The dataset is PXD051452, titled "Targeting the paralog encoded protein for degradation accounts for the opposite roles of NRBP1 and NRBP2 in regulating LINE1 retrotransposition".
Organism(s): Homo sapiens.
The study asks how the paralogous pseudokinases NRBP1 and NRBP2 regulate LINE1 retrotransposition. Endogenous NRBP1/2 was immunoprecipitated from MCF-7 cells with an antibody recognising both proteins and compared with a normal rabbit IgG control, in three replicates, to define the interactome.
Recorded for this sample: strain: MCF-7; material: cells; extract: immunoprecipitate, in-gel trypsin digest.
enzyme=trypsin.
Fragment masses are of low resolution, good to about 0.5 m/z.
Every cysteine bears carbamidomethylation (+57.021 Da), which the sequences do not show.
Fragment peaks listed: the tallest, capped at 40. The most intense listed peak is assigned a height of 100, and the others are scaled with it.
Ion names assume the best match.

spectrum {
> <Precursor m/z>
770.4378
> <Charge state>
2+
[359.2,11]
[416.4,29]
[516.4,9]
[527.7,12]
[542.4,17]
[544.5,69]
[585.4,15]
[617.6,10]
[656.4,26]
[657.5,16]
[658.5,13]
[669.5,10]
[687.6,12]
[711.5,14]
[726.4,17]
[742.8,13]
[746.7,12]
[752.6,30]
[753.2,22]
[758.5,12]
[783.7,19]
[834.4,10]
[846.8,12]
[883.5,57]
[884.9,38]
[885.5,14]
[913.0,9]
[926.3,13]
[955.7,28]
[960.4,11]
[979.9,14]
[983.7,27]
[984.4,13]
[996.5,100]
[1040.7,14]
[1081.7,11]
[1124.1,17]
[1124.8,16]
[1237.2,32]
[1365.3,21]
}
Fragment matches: 416.4 -> y3 | 544.5 -> y4 | 884.9 -> y7 | 955.7 -> y8 | 585.4 -> b6 | 656.4 -> b7 | 883.5 -> b9 | 996.5 -> b10 | 1124.8 -> b11 | 752.6 -> y6-18
Match: [Delta:H(2)C(2)]-AGVM[Oxidation]ALANLLQIQR
Confidence: fairly high
Also possible: none
Calculated mass: 1538.8603 Da
Share of listed intensity explained: 48%
From protein: RNA transcription, translation and transport factor protein (RTRAF, Q9Y224)
Location: 132-145
Organism: Homo sapiens
Observed mass: 1538.861 Da
Order not fixed by the main ion series: A1-L6, N8-L9, I12-R14